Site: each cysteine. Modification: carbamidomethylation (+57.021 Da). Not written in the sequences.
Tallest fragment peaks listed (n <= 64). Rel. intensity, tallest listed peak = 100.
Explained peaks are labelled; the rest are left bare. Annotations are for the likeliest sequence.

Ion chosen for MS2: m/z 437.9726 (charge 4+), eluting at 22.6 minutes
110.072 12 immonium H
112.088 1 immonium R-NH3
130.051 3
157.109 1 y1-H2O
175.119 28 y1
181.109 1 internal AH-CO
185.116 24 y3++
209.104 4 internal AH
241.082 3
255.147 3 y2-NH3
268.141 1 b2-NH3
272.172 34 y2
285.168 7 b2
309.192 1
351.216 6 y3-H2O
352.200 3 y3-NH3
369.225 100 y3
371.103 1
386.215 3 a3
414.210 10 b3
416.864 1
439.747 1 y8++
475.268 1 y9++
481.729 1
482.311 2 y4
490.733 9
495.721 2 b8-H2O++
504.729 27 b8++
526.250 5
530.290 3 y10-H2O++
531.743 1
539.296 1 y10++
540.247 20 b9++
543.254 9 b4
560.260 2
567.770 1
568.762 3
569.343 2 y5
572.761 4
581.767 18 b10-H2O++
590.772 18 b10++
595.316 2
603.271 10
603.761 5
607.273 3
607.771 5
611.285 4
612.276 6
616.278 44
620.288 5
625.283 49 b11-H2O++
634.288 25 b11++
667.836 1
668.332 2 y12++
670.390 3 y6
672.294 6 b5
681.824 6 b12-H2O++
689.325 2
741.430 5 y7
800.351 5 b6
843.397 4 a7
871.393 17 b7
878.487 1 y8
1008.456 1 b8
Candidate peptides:
#1 RQEEEQAHATSLPPR	0.99
Modified residues: none
Formula: C72H117N25O26
Monoisotopic mass: 1747.8602 Da
Error: +0.6 ppm
Explained intensity: 79%
Neutral mass: 1747.861 Da
Stretches of unproven order: R1-Q2

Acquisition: This one is from Homo sapiens. The digesting enzyme was trypsin. The technique used to fragment the peptides was HCD.